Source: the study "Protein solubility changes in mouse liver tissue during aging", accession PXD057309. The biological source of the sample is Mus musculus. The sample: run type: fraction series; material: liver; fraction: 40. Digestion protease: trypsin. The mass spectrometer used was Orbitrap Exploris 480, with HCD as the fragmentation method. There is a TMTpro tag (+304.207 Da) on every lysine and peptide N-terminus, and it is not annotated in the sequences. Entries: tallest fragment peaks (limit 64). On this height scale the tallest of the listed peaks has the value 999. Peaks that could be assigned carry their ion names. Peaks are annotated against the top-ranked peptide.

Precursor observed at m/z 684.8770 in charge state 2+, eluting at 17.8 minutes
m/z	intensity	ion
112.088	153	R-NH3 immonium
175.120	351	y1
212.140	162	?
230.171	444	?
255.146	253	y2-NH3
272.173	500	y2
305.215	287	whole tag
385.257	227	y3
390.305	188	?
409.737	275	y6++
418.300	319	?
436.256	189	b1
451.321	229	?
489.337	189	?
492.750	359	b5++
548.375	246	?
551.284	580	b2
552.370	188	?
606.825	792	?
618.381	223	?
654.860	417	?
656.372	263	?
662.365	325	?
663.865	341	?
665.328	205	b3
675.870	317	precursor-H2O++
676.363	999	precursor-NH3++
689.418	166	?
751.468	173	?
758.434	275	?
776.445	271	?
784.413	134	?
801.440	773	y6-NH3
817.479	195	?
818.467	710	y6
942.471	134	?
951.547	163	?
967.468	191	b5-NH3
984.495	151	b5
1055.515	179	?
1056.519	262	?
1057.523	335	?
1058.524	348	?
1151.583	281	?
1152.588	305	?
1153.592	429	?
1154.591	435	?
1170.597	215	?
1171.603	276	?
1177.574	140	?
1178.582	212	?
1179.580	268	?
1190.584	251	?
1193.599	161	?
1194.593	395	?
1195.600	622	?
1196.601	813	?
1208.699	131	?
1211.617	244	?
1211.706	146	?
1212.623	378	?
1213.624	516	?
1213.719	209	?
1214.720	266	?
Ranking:
#1 MDNYRIPR, probability 0.99
PTMs: only the fixed ones
Calculated monoisotopic mass: 1367.7304 Da
Share of listed intensity explained: 32%
Precursor neutral mass: 1367.739 Da
Residues whose order the peaks leave open: Y4-R5
Another precursor seems to contribute: LAEAQTK (2+, m/z 684.92): y1 451.32, b2 489.34, y2 552.37, b3 618.38, b4 689.42, y4 751.47, b5 817.48, y6 951.55